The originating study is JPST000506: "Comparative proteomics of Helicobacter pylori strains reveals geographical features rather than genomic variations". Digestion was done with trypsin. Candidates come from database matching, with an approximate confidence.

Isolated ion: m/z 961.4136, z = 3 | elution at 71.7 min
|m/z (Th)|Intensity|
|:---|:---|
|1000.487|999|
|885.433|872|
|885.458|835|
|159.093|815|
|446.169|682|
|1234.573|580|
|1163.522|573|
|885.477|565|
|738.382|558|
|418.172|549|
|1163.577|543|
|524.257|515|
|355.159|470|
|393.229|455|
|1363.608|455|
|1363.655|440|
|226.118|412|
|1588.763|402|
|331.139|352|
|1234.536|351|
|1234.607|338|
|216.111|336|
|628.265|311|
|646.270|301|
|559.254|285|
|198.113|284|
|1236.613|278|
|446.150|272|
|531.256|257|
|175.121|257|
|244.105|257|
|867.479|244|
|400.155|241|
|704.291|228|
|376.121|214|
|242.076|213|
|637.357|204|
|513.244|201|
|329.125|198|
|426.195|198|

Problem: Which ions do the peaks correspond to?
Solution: 175.121 is y1+ +R; 393.229 is y3+ +AF; 524.257 is y4+ +M; 637.357 is y5+ +L; 738.382 is y6+ +T; 885.458 is y7+ +F; 1000.487 is y8+ +D; 1163.577 is y9+ +Y; 1234.607 is y10+ +A; 1363.655 is y11+ +E; 1588.763 is y13+ +PQ; 446.169 is b4+; 559.254 is b5+ +I; 646.270 is b6+ +S; 242.076 is b3-H2O+; 628.265 is b6-H2O+; 418.172 is a4+; 704.291 is int PQEAYD; 159.093 is immonium W

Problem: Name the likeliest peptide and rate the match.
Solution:
- DSGWISLC[Carbamidomethyl]TC[Carbamidomethyl]NPQEAYDFTLMAFR (confidence 99%)

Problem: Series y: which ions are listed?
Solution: y1, y3, y4, y5, y6, y7, y8, y9, y10, y11 and y13.

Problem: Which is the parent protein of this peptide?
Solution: 2-oxoacid:ferredoxin oxidoreductase subunit alpha (HGK51_05280, A0ABD7CCW7, Helicobacter pylori), residues 135 to 158; number of other genes with the same peptide: 17.

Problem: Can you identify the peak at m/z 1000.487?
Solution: That's y8+ at m/z 1000.487, in other words the last 8 residues (DFTLMAFR), charge 1+.